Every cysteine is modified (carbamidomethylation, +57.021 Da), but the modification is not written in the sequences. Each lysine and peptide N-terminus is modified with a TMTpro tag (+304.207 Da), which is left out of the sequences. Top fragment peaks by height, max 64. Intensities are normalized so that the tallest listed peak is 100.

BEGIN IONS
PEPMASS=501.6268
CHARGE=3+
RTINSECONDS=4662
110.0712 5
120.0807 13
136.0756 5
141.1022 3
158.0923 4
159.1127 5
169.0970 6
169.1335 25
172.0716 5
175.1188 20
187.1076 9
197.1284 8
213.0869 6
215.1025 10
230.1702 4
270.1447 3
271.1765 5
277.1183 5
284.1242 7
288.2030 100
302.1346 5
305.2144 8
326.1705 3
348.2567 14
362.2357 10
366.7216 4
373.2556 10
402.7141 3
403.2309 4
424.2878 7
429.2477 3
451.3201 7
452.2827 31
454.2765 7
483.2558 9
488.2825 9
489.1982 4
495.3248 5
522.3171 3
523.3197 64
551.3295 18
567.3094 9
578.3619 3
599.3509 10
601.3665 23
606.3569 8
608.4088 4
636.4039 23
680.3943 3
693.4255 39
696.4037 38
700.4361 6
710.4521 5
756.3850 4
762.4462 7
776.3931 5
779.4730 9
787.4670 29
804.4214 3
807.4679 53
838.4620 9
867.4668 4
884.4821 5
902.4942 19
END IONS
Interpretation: FALGNPVPDIR 0.99
Modified residues: only the fixed ones
Calculated monoisotopic mass: 1501.8578 Da
Error: +0.5 ppm
Intensity explained: 63%
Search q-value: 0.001
Protein's organism: Rattus norvegicus
Observed mass: 1501.859 Da
Residues whose order the peaks leave open: V7-P8
What each peak is:
288.2030 y2
523.3197 b2
807.4679 b5
693.4255 b4
696.4037 y6
452.2827 b1
169.1335 int PV-CO
636.4039 b3
175.1188 y1
120.0807 Imm-F
599.3509 y5
779.4730 a5
483.2558 y4-NH3
305.2144 whole tag
197.1284 int PV
424.2878 a1
213.0869 int PD
271.1765 y2-NH3
172.0716 int GN
495.3248 a2
158.0923 y1-NH3
608.4088 a3
403.2309 y3
867.4668 y8
326.1705 int PDI

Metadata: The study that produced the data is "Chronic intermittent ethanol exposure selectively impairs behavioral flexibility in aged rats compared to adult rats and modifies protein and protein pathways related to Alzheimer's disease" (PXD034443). The specimen is from Rattus norvegicus. Sample details: material: hippocampus; time: aged (70 weeks old at start); tmt mix: ethanol gavage and water gavage rats; fraction: 11. Peptides were produced with trypsin as the protease. MS instrument: Q Exactive HF.